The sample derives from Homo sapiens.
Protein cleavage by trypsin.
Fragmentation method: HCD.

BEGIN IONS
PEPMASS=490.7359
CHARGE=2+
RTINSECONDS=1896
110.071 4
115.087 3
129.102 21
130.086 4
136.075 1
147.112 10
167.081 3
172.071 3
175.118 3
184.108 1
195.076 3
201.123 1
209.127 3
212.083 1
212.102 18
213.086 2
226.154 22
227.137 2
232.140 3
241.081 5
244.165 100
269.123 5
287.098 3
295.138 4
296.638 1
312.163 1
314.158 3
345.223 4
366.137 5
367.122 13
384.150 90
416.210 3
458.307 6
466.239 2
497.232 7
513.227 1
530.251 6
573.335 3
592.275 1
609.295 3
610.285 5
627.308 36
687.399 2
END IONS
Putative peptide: (-17.03)-QELPNGDPK, probability 0.99
Modified residues: cyclisation to pyroglutamate on the N-terminus
Bonds covered: 6 of 8
Protein match: Protein naked cuticle homolog 2 (NKD2, Q969F2)
Residues: 47-55
Species: Homo sapiens
Annotated peaks: y1 +K = 147.112 | y2 +P = 244.165 | y4 +GD = 416.210 | y5 +N = 530.251 | y6 +P = 627.308 | y6++ = 314.158 | b2 +(-17.03)-QE = 241.081 | y1-H2O = 129.102 | y1-NH3 = 130.086 | y2-H2O = 226.154 | y2-NH3 = 227.137 | y5-NH3 = 513.227 | y6-H2O = 609.295 | y6-NH3 = 610.285 | a2 = 213.086 | internal NG = 172.071 | internal PN-CO = 184.108 | internal PN = 212.102 | internal PNG = 269.123 | internal NGD = 287.098 | internal PNGD = 384.150